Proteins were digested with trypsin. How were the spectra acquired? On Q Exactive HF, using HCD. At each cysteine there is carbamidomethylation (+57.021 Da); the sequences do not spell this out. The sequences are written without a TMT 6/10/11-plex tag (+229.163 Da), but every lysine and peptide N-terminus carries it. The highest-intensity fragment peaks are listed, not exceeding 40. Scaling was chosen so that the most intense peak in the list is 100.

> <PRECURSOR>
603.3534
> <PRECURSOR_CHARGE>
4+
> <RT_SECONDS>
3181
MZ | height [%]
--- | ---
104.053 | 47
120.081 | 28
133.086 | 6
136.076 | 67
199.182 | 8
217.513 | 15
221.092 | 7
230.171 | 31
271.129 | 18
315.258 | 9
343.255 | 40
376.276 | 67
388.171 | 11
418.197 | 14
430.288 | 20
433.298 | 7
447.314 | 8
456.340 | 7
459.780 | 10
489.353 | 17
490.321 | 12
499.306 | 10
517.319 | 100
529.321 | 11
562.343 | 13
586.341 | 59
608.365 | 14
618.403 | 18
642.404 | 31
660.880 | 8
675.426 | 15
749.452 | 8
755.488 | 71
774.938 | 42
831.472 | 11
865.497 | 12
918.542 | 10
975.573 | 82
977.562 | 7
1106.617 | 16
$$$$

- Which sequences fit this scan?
    TADKIEGFLDIMEIK: very high, 99%

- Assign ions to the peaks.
  y1+: 376.276
y2+: 489.353
y3+: 618.403
y4+: 749.452
y6+: 977.562
b8++: 660.880
b10++: 774.938
b11++: 831.472
immonium M: 104.053
immonium F: 120.081
tag ion: 230.171